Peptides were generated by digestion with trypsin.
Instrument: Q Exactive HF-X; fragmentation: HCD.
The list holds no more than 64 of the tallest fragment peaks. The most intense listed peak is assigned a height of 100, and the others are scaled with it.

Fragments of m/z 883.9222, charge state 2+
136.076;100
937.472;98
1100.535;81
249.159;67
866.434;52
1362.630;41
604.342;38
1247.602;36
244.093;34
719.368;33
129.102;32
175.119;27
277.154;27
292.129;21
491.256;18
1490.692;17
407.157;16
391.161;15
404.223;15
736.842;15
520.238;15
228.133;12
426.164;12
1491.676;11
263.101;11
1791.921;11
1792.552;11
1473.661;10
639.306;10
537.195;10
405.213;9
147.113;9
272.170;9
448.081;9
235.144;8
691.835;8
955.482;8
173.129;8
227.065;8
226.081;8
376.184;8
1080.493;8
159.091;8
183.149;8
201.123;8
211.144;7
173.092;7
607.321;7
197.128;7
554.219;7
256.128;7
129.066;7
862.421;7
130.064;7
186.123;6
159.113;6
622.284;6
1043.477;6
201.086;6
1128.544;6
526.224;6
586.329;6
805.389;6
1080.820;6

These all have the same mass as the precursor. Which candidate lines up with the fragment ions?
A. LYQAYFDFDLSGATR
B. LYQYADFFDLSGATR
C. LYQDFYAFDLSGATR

C, peptide LYQDFYAFDLSGATR.

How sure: confident
What each peak is:
129.066 → int GA
136.076 → imm. Y
173.092 → int AT
173.129 → int LS-CO
175.119 → y1
201.123 → int LS
244.093 → int QD
249.159 → a2
263.101 → int DF
277.154 → b2
292.129 → int YQ
376.184 → int FDL
391.161 → int QDF
404.223 → y4
405.213 → b3
407.157 → int YQD
426.164 → int DFY
491.256 → y5
520.238 → b4
586.329 → y6-H2O
604.342 → y6
719.368 → y7
736.842 → y13-H2O++
866.434 → y8
937.472 → y9
1100.535 → y10
1247.602 → y11
1362.630 → y12
1473.661 → b13-H2O
1490.692 → y13
1491.676 → b13